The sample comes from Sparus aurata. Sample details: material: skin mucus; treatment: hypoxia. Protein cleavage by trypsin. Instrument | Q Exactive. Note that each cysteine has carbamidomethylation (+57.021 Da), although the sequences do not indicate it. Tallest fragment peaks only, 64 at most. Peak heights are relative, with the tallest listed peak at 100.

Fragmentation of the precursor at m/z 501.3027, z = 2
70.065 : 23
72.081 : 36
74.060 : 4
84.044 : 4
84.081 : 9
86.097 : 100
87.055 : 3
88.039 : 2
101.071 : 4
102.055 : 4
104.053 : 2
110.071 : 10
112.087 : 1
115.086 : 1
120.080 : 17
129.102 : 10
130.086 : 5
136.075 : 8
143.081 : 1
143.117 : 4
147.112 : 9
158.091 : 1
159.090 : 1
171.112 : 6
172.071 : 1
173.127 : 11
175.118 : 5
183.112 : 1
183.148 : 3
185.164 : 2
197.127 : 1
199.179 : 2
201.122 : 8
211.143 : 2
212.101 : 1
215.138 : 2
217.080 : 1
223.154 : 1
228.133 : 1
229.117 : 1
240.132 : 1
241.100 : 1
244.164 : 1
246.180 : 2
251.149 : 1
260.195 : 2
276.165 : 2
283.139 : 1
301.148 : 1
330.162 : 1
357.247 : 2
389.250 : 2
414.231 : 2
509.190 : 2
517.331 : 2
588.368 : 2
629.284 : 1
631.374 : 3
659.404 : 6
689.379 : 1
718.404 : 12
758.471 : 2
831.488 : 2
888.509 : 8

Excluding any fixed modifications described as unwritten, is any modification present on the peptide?
Nope.

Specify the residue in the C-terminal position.
Arginine (R)

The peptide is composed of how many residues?
The peptide has 9 residues.

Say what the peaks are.
175.118 (y1+ +R), 276.165 (y2+ +T), 389.250 (y3+ +I), 631.374 (y5+ +EL), 718.404 (y6+ +S), 831.488 (y7+ +I), 888.509 (y8+ +G), 171.112 (b2+ +IG), 158.091 (y1-NH3+), 143.117 (a2+), 74.060 (Imm-T), 84.044 (Imm-E-H2O), 86.097 (Imm-L/I), 102.055 (Imm-E), 112.087 (Imm-R-NH3)

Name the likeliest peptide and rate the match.
IGISELITR
Conf.: 0.99
Another precursor seems to contribute: TVEGAGNIVAATGLVK (3+), giving 147.112 (y1+), 201.122 (b2+), 246.180 (y2+), 330.162 (b3+), 517.331 (y5+), 588.368 (y6+), 629.284 (b7+), 659.404 (y7+), 758.471 (y8+)